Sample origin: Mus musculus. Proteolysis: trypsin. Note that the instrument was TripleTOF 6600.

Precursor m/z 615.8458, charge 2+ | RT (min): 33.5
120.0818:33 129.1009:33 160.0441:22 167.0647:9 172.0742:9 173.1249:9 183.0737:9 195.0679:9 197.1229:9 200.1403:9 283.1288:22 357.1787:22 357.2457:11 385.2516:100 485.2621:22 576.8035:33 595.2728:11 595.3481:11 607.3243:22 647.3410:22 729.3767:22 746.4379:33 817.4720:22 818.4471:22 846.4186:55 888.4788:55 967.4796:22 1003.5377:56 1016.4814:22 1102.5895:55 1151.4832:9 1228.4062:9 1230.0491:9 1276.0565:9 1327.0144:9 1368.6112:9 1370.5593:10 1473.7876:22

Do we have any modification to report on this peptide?
No, nothing to report.

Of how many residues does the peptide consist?
Length: 11 residues.

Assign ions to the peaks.
- 385.2516: y3
- 1003.5377: y9
- 846.4186: b8
- 888.4788: y8
- 1102.5895: y10
- 120.0818: immonium F
- 746.4379: y6
- 357.1787: int(VDAA)
- 485.2621: b5
- 607.3243: prec-NH3²⁺
- 647.3410: y5
- 817.4720: y7
- 729.3767: y6-NH3

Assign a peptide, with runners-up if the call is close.
KVDAAVFDPLR (0.99)

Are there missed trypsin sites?
1 (after K1).

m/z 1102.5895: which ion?
That peak, m/z 1102.5895, is y10: the last 10 residues (VDAAVFDPLR), charge 1+.

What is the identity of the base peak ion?
The peak at m/z 385.2516 is y3: the last 3 residues (PLR), charge 1+.

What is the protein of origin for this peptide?
Macrophage metalloelastase (Mmp12, P34960), residues 383 to 393.